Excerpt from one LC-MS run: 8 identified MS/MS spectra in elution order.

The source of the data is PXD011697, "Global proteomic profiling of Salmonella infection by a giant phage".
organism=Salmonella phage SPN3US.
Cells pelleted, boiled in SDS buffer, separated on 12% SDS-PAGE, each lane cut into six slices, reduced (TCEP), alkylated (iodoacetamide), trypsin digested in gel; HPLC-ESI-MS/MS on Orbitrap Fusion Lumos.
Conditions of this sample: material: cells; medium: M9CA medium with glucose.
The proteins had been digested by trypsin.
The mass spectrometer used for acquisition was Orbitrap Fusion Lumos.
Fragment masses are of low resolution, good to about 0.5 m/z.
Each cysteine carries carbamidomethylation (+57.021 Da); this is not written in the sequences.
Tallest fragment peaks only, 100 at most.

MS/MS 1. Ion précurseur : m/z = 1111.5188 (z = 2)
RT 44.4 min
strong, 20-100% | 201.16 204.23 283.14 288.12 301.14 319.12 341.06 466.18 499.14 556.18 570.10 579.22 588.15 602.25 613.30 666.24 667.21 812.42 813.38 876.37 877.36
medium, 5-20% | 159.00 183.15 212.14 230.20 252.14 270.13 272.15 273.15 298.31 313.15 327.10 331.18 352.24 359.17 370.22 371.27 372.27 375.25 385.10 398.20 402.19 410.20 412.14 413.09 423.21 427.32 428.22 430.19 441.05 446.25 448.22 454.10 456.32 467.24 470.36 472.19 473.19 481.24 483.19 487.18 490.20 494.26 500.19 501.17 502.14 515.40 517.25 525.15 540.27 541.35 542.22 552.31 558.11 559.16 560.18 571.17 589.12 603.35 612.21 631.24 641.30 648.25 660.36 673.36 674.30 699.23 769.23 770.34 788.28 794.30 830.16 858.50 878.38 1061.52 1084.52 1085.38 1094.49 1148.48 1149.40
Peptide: ASAESAAAESQASGQPISLM[Oxidation]DGK
Estimated confidence: high
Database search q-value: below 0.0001
Peak assignments:
y2: 204.23
y3: 319.12
y4: 466.18
y5: 579.22
y6: 666.24
y8: 876.37
y10: 1061.52
y11: 1148.48
b2: 159.00
b3: 230.20
b4: 359.17
b5: 446.25
b6: 517.25
b7: 588.15
b9: 788.28
y3-H2O: 301.14
y4-H2O: 448.22
y6-H2O: 648.25
b3-H2O: 212.14
b4-H2O: 341.06
b5-H2O: 428.22
b6-H2O: 499.14
b8-H2O: 641.30
b9-H2O: 770.34
a4: 331.18
a8: 631.24
y4 M+1: 467.24
b7 M+1: 589.12
y6 M+1: 667.21
y8 M+1: 877.36

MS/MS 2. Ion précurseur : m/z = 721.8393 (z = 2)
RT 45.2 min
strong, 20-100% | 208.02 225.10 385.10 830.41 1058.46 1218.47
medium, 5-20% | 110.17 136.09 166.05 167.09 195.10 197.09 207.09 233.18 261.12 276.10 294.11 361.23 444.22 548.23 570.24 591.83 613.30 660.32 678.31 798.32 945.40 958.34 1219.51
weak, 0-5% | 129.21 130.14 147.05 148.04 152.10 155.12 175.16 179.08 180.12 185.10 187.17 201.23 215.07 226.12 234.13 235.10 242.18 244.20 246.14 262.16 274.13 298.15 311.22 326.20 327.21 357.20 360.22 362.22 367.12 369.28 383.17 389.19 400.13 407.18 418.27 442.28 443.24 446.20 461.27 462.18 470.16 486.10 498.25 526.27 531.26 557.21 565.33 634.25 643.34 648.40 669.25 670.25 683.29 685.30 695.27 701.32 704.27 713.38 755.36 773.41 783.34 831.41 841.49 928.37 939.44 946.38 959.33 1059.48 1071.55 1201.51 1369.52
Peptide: SHCLDGIRQDIE
Estimated confidence: high
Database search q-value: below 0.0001
Peak assignments:
y1: 148.04
y2: 261.12
y5: 660.32
y6: 773.41
y7: 830.41
y8: 945.40
y9: 1058.46
y10: 1218.47
y11^2: 678.31
b2: 225.10
b3: 385.10
b4: 498.25
b5: 613.30
b6: 670.25
b7: 783.34
b8: 939.44
b10^2: 591.83
y4-H2O: 486.10
y5-NH3: 643.34
y8-NH3: 928.37
y10-NH3: 1201.51
b2-H2O: 207.09
b2-NH3: 208.02
b3-H2O: 367.12
a2: 197.09
a3: 357.20
a4: 470.16
immonium H: 110.17
y7 M+1: 831.41
y8 M+1: 946.38
y9 M+1: 1059.48
y10 M+1: 1219.51

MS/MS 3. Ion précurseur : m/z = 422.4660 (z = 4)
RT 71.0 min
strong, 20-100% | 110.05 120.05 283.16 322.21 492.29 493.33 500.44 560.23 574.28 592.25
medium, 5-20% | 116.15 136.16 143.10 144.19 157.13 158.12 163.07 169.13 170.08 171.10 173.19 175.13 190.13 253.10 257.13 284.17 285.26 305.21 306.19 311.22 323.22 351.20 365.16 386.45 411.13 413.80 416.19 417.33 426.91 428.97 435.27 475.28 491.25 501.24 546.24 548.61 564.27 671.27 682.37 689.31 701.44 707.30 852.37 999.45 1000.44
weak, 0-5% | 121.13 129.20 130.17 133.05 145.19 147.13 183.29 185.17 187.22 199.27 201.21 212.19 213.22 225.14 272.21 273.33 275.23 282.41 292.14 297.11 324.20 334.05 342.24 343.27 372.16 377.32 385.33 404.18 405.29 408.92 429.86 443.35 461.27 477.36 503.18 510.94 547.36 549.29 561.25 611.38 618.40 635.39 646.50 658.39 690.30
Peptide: FYEHHGIDPVGIFR
Estimated confidence: high
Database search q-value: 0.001
Peak assignments:
y1: 175.13
y2: 322.21
y3: 435.27
y4: 492.29
y12^2: 689.31
b2: 311.22
b6^2: 386.45
b8: 999.45
b8^2: 500.44
y2-NH3: 305.21
y5-NH3: 574.28
a2: 283.16
immonium H: 110.05
immonium F: 120.05
immonium Y: 136.16
y4 M+1: 493.33
b8 M+1: 1000.44

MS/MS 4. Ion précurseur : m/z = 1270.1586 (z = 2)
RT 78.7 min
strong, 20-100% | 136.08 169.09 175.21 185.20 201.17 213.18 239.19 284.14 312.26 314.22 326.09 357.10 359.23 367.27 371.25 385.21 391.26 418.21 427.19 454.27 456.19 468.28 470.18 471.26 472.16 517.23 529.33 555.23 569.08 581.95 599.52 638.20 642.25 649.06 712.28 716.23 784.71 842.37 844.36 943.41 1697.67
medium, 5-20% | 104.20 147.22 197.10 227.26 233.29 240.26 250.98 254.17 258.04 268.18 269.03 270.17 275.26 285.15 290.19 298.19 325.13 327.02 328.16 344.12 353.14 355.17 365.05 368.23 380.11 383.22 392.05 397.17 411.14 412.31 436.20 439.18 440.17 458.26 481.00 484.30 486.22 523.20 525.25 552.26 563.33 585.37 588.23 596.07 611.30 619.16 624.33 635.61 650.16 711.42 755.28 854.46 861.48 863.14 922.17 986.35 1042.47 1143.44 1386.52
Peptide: SILAVTNEPDVDQTIVQQAVQDR
Estimated confidence: high
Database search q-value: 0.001
Peak assignments:
y1: 175.21
y2: 290.19
y3: 418.21
y4: 517.23
y5: 588.23
y6: 716.23
y7: 844.36
y8: 943.41
b2: 201.17
b3: 314.22
b4: 385.21
b5: 484.30
b6: 585.37
b4-H2O: 367.27

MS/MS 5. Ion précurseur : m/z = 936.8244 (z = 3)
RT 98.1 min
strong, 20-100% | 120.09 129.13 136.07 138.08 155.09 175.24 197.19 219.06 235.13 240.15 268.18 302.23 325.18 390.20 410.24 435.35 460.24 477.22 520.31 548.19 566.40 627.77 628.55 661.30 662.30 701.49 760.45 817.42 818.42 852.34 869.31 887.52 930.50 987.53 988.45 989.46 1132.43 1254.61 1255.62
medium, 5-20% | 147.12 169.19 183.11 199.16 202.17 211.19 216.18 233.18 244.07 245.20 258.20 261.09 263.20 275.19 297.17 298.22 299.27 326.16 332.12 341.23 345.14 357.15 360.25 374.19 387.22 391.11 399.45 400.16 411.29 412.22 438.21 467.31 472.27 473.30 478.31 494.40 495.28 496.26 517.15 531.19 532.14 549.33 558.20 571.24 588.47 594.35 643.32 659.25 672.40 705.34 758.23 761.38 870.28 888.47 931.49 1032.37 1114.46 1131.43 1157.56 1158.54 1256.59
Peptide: VYPIAQCNNAYIFPGIGLGVIASGASR
Estimated confidence: high
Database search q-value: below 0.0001
Peak assignments:
y1: 175.24
y4: 390.20
y5: 477.22
y6: 548.19
y7: 661.30
y8: 760.45
y9: 817.42
y10: 930.50
y11: 987.53
y11^2: 494.40
y14: 1254.61
y14^2: 627.77
y15^2: 701.49
b2: 263.20
b3: 360.25
b4: 473.30
b6: 672.40
y2-H2O: 244.07
y5-NH3: 460.24
y7-H2O: 643.32
b10-NH3: 1114.46
a2: 235.13
a3: 332.12
y13 or b22-H2O^2: 1157.56
immonium F: 120.09
immonium Y: 136.07
y5 M+1: 478.31
y6 M+1: 549.33
y7 M+1: 662.30
y8 M+1: 761.38
y9 M+1: 818.42
y10 M+1: 931.49
y11 M+1: 988.45

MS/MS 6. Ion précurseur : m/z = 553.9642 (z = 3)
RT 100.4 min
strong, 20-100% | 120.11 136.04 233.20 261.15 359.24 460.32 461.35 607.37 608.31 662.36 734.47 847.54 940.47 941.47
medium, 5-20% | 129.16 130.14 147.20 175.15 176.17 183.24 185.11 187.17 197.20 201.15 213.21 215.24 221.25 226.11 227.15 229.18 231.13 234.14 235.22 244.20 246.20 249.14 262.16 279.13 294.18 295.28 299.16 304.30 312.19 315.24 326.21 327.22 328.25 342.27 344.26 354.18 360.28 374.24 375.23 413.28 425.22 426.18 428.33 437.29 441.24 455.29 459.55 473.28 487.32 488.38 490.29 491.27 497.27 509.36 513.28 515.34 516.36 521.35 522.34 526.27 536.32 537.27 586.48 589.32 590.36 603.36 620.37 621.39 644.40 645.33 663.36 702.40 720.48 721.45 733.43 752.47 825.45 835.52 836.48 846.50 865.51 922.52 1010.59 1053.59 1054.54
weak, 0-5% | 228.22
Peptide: KGELSFYDIFTLAR
Estimated confidence: high
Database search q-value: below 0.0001
Peak assignments:
y1: 175.15
y2: 246.20
y3: 359.24
y4: 460.32
y5: 607.37
y5^2: 304.30
y6: 720.48
y7: 835.52
b3: 315.24
b4: 428.33
b5: 515.34
b6: 662.36
b7: 825.45
b7^2: 413.28
b8: 940.47
b9: 1053.59
y2-NH3: 229.18
y3-NH3: 342.27
y5-H2O: 589.32
y6-H2O: 702.40
b5-H2O: 497.27
b6-H2O: 644.40
b13-H2O^2: 734.47
a5: 487.32
immonium F: 120.11
immonium Y: 136.04
y4 M+1: 461.35
y5 M+1: 608.31
b6 M+1: 663.36
y7 M+1: 836.48
b8 M+1: 941.47

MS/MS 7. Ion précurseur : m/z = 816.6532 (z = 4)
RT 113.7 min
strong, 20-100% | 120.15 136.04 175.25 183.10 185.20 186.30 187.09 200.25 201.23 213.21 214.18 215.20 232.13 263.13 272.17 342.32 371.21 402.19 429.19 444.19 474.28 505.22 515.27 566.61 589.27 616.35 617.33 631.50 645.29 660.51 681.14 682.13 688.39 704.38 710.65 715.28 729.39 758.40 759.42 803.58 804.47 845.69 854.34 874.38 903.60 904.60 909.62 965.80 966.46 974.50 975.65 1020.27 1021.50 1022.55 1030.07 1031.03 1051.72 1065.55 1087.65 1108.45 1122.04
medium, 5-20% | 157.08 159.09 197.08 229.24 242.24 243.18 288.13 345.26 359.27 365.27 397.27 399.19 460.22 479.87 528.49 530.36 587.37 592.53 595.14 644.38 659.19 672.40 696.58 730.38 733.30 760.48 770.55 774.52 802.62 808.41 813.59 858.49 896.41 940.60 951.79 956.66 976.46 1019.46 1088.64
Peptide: YRPIVEEADDTERDQLQAIFDAVDELGR
Estimated confidence: high
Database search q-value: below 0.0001
Peak assignments:
y1: 175.25
y2: 232.13
y3: 345.26
y4: 474.28
y5: 589.27
y6: 688.39
y7: 759.42
y8: 874.38
y9: 1021.50
y16^3: 616.35
b4: 530.36
b6: 758.40
b8^2: 479.87
b11^2: 645.29
b15^2: 909.62
b16^2: 965.80
b17^2: 1030.07
b18^2: 1065.55
b19^2: 1122.04
y1-H2O: 157.08
b3-H2O: 399.19
y15^2 or b14^2: 845.69
immonium F: 120.15
immonium Y: 136.04
y7 M+1: 760.48
y9 M+1: 1022.55

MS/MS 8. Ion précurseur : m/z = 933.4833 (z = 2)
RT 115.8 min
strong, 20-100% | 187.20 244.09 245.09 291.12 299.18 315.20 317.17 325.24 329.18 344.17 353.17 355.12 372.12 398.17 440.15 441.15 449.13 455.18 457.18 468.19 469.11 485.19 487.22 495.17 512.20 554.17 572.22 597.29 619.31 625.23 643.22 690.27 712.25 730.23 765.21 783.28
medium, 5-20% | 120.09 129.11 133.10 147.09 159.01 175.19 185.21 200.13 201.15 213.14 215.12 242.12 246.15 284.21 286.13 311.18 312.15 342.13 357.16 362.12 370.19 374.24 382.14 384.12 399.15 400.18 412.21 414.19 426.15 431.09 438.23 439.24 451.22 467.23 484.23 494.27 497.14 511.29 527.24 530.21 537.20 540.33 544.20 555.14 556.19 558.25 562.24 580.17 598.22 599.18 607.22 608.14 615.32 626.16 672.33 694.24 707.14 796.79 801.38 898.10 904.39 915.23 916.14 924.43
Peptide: MIVLVTGATAGFGECIAR
Estimated confidence: fairly high
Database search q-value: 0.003
Peak assignments:
y1: 175.19
b3: 344.17
b4: 457.18
b5: 556.19
precursor-H2O^2: 924.43
immonium F: 120.09